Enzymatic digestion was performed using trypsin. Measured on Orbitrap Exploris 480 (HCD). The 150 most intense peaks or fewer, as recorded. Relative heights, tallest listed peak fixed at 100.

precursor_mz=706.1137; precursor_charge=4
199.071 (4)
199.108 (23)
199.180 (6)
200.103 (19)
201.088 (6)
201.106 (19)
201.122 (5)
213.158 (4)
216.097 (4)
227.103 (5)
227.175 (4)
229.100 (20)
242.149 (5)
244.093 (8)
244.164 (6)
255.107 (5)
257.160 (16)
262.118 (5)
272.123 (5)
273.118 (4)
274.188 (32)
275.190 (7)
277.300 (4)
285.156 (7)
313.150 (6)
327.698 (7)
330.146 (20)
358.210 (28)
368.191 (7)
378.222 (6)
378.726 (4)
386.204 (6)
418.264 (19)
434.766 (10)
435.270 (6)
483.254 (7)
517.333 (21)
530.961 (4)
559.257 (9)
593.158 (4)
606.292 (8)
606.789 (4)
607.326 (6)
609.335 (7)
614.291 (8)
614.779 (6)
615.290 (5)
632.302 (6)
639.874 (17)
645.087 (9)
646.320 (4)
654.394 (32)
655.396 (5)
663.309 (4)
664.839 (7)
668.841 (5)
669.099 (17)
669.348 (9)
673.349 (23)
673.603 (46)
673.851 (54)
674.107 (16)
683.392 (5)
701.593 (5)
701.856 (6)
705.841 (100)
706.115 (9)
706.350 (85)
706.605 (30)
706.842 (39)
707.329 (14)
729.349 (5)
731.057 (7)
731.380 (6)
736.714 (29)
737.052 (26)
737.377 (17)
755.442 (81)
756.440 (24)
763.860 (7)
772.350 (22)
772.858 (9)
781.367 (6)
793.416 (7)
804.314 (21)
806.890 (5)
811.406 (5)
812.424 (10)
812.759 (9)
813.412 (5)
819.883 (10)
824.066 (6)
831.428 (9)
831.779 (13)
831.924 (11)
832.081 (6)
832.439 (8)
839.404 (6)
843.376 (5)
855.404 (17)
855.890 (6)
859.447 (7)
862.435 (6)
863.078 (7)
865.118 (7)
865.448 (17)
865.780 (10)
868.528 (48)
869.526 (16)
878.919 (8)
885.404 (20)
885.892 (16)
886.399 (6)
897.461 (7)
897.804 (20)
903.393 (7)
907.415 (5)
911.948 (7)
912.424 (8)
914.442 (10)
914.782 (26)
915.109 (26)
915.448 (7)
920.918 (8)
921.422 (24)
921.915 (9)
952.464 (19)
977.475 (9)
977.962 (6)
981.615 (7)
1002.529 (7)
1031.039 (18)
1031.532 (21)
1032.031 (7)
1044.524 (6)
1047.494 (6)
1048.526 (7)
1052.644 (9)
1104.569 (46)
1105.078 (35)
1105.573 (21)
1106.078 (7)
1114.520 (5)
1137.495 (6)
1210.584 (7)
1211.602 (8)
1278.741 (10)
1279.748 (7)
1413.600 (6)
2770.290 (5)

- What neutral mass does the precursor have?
  2820.426 Da, where the mass equals 4 times (m/z − 1.00728).

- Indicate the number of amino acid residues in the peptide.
  Number of residues: 28.

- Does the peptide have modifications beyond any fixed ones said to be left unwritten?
  No, none.

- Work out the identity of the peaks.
  201.122 y4-NH3(2+), 216.097 internal-TGG, 229.100 b2, 262.118 internal-FGG, 273.118 internal-TGGG, 285.156 internal-GGGI, 313.150 internal-QSP, 327.698 y6(2+), 330.146 b3, 378.222 y7(2+), 378.726 y7(2+) M+1, 418.264 y4, 434.766 y8(2+), 435.270 y8(2+) M+1, 483.254 internal-PTGGGI, 517.333 y5, 614.291 b7, 615.290 b7 M+1, 639.874 y12(2+), 654.394 y6, 655.396 y6 M+1, 673.349 y27(4+), 673.603 y27(4+) M+1, 673.851 y27(4+) M+2, 674.107 y27(4+) M+3, 683.392 y13(2+), 701.856 precursor-NH3(4+), 706.115 precursor(4+), 736.714 y21(3+), 737.052 y21(3+) M+1, 755.442 y7, 756.440 y7 M+1, 772.350 b16(2+), 772.858 b16(2+) M+1, 793.416 y23(3+), 812.424 y24(3+), 812.759 y24(3+) M+1, 831.428 y25(3+), 865.118 y26(3+), 865.448 y26(3+) M+1, 865.780 y26(3+) M+2, 868.528 y8, 869.526 y8 M+1, 885.404 b18(2+), 897.461 y27(3+), 920.918 b19(2+), 977.475 b20(2+), 981.615 y9, 1002.529 y19(2+), 1031.039 y20(2+), 1031.532 y20(2+) M+1, 1032.031 y20(2+) M+2, 1052.644 y10, 1104.569 y21(2+), 1105.078 y21(2+) M+1, 1105.573 y21(2+) M+2, 1106.078 y21(2+) M+3, 1278.741 y12, 1279.748 y12 M+1

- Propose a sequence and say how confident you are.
  MPTGGGIFGGQTHSQSPEALLTHVTGLK
Probability: 99%